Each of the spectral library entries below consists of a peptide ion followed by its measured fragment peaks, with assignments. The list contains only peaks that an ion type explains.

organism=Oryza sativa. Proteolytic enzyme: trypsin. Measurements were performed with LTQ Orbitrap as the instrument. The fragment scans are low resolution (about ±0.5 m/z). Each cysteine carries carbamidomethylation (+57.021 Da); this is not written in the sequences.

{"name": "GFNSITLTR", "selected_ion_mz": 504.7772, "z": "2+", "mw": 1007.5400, "mass": [175.17,177.13,205.01,276.19,388.31,389.46,393.79,406.10,472.42,473.33,490.35,491.23,495.84,519.41,603.47,620.36,690.50,715.36,733.38,786.51,804.52,834.45], "rel_int": [3,6,6,13,3,15,9,7,3,3,100,9,62,14,21,6,15,4,5,5,24,3], "annotation": ["y_1","a_2","b_2","y_2","b_4-H2O","y_3","y_7-H2O++","b_4","y_4-H2O","y_4-NH3","y_4","y_4 M+1","precursor-H2O++","b_5","y_5","b_6","y_6","b_7-H2O","b_7","y_7-H2O","y_7","b_8"]}
Confidence: firm, 99%